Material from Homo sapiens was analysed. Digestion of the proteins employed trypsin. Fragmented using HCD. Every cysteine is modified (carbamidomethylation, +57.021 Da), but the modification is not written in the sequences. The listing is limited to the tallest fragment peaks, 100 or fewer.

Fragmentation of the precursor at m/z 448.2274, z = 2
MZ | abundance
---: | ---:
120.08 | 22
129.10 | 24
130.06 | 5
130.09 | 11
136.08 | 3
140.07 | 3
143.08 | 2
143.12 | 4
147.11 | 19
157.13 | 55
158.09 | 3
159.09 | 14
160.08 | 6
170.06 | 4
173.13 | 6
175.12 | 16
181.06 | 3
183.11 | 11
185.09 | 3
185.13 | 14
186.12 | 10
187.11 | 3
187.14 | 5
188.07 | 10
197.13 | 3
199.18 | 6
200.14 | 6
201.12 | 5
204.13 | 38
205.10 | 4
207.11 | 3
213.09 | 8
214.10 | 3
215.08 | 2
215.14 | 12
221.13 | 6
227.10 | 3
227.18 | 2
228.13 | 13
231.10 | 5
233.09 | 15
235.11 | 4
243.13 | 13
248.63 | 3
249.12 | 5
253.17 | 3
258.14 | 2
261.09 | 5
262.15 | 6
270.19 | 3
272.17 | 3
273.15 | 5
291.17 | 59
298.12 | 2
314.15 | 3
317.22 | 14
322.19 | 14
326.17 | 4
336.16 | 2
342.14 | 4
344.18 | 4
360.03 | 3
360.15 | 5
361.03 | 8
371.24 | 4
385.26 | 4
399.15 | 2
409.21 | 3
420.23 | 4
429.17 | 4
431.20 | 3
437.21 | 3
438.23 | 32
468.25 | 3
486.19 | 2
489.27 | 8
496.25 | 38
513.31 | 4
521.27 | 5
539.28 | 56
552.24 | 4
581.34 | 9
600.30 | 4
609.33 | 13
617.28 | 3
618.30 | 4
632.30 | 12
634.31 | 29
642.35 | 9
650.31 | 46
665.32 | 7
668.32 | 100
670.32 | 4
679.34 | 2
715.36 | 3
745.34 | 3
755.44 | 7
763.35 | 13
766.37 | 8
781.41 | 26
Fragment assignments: 147.11 is y1 +K, 204.13 is y2 +G, 291.17 is y3 +S, 438.23 is y4 +F, 539.28 is y5 +T, 668.32 is y6 +E, 781.41 is y7 +I, 228.13 is b2 +[Carbamyl]-AI, 129.10 is y1-H2O, 130.09 is y1-NH3, 186.12 is y2-H2O, 187.11 is y2-NH3, 273.15 is y3-H2O, 420.23 is y4-H2O, 521.27 is y5-H2O, 650.31 is y6-H2O, 200.14 is a2, 207.11 is int FS-CO, 213.09 is int ET-H2O, 215.14 is int IE-CO, 221.13 is int TF-CO, 231.10 is int ET, 235.11 is int FS, 243.13 is int IE, 249.12 is int TF, 326.17 is int IET-H2O, 336.16 is int TFS, 344.18 is int IET, 120.08 is imm. F
Top hit: [Carbamyl]-AIETFSGK
Est. probability: 0.99
Chemical formula: C39H62N10O14
Neutral mass: 894.440 Da